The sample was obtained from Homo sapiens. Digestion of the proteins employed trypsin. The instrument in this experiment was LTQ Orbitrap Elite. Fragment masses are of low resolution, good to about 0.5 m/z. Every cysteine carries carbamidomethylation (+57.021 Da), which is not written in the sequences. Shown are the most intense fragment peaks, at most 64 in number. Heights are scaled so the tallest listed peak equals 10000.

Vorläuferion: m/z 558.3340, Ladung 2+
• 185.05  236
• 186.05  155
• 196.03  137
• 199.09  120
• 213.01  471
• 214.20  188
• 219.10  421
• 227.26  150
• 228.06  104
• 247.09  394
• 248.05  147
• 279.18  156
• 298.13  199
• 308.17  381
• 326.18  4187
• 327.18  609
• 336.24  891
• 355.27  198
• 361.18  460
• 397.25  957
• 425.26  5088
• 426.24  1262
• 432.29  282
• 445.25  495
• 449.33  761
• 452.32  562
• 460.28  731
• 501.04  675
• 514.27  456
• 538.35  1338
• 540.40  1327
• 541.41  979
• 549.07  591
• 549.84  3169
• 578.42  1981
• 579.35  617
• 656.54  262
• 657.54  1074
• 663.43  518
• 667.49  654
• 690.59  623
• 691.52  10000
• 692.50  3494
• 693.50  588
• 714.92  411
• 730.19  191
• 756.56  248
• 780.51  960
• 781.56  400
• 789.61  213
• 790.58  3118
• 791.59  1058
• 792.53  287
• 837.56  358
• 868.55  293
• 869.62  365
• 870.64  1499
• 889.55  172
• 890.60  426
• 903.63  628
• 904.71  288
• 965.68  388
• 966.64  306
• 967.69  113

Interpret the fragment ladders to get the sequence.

The precursor's neutral mass is 1114.653 Da, given m/z 558.3340 and charge 2+.

y ladder, read from the C-terminal end, beginning with water plus a proton (19.018):
y ion 336.24: +317.22 = a gap consistent with M + W
y ion 449.33: +113.09 = L/I
y ion 578.42: +129.09 = E
y ion 691.52: +113.10 = L/I
y ion 790.58: +99.06 = V
y ion 903.63: +113.05 = L/I
Last y ion to MH+: 212.03 = a gap consistent with D + P, or L/I + V

In the b series, reading runs from the N-terminus and begins at a proton (1.007):
b2 213.01: +212.00 = a gap consistent with D + P, or L/I + V
b3 326.18: +113.17 = L/I
b4 425.26: +99.08 = V
b5 538.35: +113.09 = L/I
b6 667.49: +129.14 = E
b7 780.51: +113.02 = L/I
b8 837.56: +57.05 = G
b9 965.68: +128.12 = K/Q
From the last b ion to the whole peptide (MH+, less water): 131.97 = an unassigned stretch

These singly charged ions give only part of the sequence: (212.00 Da)LVLELG(K/Q)(131.97 Da). L is written for L/I.

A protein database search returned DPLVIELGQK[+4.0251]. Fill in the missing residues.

212.00 = DP (calculated 212.080)
131.97 = K[+4.0251] (calculated 132.120)
The peptide's calculated mass is 1114.654 Da.

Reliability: 99%
Fragment annotation:
ion	m/z
a2+	185.05
b2+	213.01
b3-H2O+	308.17
b3+	326.18
y3+	336.24
a4+	397.25
b4+	425.26
b4+ isotope	426.24
y4-NH3+	432.29
y4+	449.33
y8++	452.32
y9++	501.04
b5+	538.35
y5+	578.42
y5+ isotope	579.35
b6+	667.49
y6+	691.52
y6+ isotope	692.50
b7+	780.51
b7+ isotope	781.56
y7+	790.58
y7+ isotope	791.59
b8+	837.56
y8+	903.63
y8+ isotope	904.71
b9+	965.68
b9+ isotope	966.64